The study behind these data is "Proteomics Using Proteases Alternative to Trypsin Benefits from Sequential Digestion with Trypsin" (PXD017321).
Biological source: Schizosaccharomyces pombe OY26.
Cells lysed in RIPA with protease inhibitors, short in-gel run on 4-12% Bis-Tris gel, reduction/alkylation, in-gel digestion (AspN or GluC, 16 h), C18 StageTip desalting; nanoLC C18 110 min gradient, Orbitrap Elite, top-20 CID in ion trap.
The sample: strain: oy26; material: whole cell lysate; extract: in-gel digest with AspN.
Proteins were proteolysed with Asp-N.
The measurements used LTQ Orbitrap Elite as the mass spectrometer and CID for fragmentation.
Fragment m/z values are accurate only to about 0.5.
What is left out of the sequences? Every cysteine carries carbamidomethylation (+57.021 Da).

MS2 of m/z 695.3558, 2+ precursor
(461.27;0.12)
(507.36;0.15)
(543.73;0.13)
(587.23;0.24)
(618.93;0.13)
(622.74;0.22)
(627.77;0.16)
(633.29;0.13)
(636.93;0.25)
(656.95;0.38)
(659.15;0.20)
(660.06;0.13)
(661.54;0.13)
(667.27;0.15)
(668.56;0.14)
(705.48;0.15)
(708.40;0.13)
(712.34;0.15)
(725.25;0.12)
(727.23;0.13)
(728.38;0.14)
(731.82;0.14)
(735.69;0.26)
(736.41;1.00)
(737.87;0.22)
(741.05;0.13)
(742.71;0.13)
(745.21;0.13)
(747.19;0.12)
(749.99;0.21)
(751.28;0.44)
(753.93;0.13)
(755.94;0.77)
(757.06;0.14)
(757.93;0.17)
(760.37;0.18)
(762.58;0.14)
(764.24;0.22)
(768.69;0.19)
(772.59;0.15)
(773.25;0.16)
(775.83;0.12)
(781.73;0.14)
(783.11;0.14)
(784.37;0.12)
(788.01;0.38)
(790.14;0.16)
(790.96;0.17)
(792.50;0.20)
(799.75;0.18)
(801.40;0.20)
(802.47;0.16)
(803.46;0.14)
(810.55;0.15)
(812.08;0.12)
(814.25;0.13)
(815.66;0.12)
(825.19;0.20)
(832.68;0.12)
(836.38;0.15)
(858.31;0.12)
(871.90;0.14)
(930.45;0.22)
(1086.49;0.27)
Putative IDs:
1. DRMLATLQ[Deamidated]GVDAV (30%)
Peak assignments: 587.23 is b5, 784.37 is b7-NH3, 801.40 is b7, 930.45 is b8, 1086.49 is b10